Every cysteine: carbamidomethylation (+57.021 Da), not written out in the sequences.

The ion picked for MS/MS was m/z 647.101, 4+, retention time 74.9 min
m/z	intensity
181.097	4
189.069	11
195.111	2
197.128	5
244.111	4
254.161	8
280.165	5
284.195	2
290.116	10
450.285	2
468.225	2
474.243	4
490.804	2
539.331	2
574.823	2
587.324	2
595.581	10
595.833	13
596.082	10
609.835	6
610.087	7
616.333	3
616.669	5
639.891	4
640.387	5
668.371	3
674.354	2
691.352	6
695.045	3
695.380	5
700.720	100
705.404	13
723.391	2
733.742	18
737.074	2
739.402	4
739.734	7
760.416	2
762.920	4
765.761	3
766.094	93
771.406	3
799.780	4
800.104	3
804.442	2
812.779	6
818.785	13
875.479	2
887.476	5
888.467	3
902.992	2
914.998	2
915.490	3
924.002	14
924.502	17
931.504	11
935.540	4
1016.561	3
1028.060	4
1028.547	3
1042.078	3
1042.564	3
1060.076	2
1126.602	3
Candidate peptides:
1) MGTPVPRPPQDMGQIGVR(me2)TPLGPR | medium
Measured neutral mass: 2584.375 Da
Peaks accounted for: 539.331 y5, 640.387 y6, 490.804 y9^2, 639.891 y12^2, 705.404 y13^2, 762.920 y14^2, 875.479 y16^2, 924.002 y17^2, 616.333 y17^3, 668.371 y18^3, 700.720 y19^3, 733.742 y20^3, 766.094 y21^3, 574.823 y21^4, 799.780 y22^3, 818.785 y23^3, 189.069 b2, 290.116 b3, 739.402 b7, 254.161 y2-H2O, 914.998 y17-H2O^2, 1042.078 y19-NH3^2, 468.225 b5-H2O, 915.490 b9-H2O, 195.111 internal PP, 197.128 internal PV, 450.285 internal PVPR, 691.352 internal PRPPQD, 616.669 y17^3 isotope, 924.502 y17^2 isotope

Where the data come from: The sample originates from Homo sapiens. Enzymatic digestion was performed using trypsin. Frag. method: HCD.